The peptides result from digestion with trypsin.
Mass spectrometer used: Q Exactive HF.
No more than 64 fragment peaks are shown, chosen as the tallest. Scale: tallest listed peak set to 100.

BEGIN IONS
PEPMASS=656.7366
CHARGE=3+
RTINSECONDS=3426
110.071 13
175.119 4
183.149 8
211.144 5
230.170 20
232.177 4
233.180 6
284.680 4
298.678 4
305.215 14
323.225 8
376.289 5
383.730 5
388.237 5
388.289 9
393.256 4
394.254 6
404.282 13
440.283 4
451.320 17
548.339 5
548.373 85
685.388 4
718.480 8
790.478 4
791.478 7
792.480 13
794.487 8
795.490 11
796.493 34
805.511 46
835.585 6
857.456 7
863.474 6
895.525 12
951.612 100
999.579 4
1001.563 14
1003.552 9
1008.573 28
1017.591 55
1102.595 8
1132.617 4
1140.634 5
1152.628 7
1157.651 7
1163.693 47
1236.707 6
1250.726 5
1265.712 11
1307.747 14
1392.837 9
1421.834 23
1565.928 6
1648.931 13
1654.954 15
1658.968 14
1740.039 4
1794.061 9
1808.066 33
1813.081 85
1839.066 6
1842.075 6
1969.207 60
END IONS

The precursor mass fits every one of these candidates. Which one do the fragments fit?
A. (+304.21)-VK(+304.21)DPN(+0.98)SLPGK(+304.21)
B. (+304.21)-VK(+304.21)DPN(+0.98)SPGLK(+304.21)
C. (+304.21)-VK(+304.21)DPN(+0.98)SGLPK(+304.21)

C, i.e. (+304.21)-VK(+304.21)DPN(+0.98)SGLPK(+304.21). Per candidate, the matched b and y ions number 9 for A, 9 for B and 11 for C.

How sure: very strong, 99%
Labelled peaks: b(3)+ (951.612), y(2)+ (548.373), y(7)+ (1017.591), b(5)+ (1163.693), y(5)+ (805.511), y(1)+ (451.320), tag ion (305.215), b(7)+ (1307.747), b(1)+ (404.282), y(4)+ (718.480), y(5)-H2O++ (394.254), a(1)+ (376.289), b(6)+ (1250.726), y(7)-H2O+ (999.579), y(8)+ (1132.617)